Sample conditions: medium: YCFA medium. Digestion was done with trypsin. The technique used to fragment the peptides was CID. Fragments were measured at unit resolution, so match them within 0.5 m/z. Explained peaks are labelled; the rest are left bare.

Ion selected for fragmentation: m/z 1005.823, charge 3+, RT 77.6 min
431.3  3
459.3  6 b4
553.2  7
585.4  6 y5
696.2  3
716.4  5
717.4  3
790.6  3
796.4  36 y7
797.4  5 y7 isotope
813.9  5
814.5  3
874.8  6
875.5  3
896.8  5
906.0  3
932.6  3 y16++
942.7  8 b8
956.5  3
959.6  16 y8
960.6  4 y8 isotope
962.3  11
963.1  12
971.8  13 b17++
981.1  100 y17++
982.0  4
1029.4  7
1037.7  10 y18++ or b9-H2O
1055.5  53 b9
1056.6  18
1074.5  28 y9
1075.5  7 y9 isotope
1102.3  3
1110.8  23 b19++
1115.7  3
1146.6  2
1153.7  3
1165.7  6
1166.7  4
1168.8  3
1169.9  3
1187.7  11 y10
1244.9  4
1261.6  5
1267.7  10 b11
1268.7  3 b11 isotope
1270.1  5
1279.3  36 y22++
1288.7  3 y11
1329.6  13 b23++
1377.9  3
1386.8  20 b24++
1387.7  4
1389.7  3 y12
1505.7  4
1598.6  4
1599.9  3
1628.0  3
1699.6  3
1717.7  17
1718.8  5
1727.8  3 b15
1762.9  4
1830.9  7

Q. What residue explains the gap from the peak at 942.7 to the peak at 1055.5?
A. Gap 112.8: leucine or isoleucine (L/I), residue mass 113.1.

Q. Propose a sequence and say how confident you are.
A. VFIVPEQELPDPDFTTLDYPNPEDPK - 99%